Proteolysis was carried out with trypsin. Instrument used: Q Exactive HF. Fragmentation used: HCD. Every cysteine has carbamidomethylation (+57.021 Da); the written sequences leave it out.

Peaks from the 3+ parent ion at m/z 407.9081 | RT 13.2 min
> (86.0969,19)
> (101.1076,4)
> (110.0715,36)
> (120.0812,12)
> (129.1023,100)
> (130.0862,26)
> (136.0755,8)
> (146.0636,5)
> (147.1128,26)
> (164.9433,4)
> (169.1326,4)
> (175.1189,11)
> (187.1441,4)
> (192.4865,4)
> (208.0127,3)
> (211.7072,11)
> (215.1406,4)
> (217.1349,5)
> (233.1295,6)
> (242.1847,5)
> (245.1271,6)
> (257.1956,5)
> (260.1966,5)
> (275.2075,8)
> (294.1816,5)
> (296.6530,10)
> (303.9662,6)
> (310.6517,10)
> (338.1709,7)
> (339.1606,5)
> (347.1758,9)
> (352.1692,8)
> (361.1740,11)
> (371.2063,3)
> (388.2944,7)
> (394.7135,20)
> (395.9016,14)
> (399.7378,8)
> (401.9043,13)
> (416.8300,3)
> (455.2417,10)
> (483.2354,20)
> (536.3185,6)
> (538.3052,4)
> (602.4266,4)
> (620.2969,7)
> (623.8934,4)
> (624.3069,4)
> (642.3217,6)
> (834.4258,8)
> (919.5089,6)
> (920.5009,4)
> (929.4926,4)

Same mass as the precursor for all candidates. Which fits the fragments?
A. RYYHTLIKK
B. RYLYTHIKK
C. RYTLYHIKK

A, namely RYYHTLIKK. Matched ions (b and y): 10 for A, 6 for B and 5 for C.

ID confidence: 0.99
Peak identities:
- 86.0969: L/I immonium
- 101.1076: K immonium
- 110.0715: H immonium
- 129.1023: y1-H2O
- 130.0862: y1-NH3
- 136.0755: Y immonium
- 147.1128: y1
- 187.1441: int TL-CO
- 215.1406: int TL
- 242.1847: int IK
- 257.1956: y2-H2O
- 275.2075: y2
- 310.6517: b4^2
- 352.1692: b5-H2O^2
- 361.1740: b5^2
- 388.2944: y3
- 401.9043: p-H2O^3
- 455.2417: a3
- 483.2354: b3
- 538.3052: b8^2
- 602.4266: y5
- 620.2969: b4
- 834.4258: b6
- 929.4926: b7-H2O